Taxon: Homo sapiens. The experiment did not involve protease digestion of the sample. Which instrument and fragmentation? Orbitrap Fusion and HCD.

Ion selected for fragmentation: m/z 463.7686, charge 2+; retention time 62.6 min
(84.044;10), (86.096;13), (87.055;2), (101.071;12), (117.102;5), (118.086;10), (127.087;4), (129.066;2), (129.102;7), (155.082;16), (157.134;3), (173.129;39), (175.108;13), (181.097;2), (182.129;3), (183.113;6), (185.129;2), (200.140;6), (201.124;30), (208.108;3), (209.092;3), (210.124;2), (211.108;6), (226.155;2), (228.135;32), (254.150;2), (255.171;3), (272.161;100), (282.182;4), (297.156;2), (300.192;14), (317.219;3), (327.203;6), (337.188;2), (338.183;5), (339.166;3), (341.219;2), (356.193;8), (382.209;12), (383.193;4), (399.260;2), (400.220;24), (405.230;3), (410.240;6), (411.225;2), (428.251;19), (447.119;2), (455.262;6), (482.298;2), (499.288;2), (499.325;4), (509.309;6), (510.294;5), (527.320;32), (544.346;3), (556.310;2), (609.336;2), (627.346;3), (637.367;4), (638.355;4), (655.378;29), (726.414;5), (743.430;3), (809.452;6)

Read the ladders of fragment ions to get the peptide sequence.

Taking the precursor at m/z 463.7686 with its charge of 2+, we get a neutral mass of 925.523 Da.

y ladder from the C-terminus, baseline water + proton = 19.018:
y1 118.086: +99.068 = V
y2 175.108: +57.022 = G
y3 272.161: +97.053 = P
y4 400.220: +128.059 = Q
y5 499.288: +99.068 = V
y6 627.346: +128.058 = Q
y7 726.414: +99.068 = V
Gap between the last y ion and the whole peptide (MH+): 200.12 = a gap (could be L/I + S, or T + V, in either order)

Stepping through the b ions from the N-terminus, beginning from a proton (1.007):
b2 201.124: +200.117 = a gap (could be L/I + S, or T + V, in either order)
b3 300.192: +99.068 = V
b4 428.251: +128.059 = Q
b5 527.320: +99.069 = V
b6 655.378: +128.058 = Q
b8 809.452: +154.074 = a gap (could be G + P, in either order)
From the last b ion to the whole peptide (MH+ - H2O): 99.07 = V

Combined: {200.117}VQVQPGV. These steps give only the mass of each gap.

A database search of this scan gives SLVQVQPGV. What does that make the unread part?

Gap 200.117 -> SL (200.116)
Whole peptide: calculated 925.523 Da, measured 925.523.

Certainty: 99%
Peaks accounted for: immonium Q-17 = 84.044, immonium L/I = 86.096, immonium Q = 101.071, y1 = 118.086, internal-PG-28 = 127.087, internal-PG = 155.082, a2 = 173.129, y2 = 175.108, b2-18 = 183.113, internal-VQ-28 = 200.140, b2 = 201.124, internal-VQ = 228.135, y3-18 = 254.150, y3 = 272.161, b3-18 = 282.182, b3 = 300.192, internal-VQV = 327.203, internal-LVQ = 341.219, internal-QVQ = 356.193, y4-18 = 382.209, y4-17 = 383.193, y4 = 400.220, b4-18 = 410.240, b4-17 = 411.225, b4 = 428.251, internal-VQVQ = 455.262, y5 = 499.288, a5 = 499.325, b5-18 = 509.309, b5-17 = 510.294, b5 = 527.320, y6 = 627.346, b6-18 = 637.367, b6-17 = 638.355, b6 = 655.378, y7 = 726.414, b8 = 809.452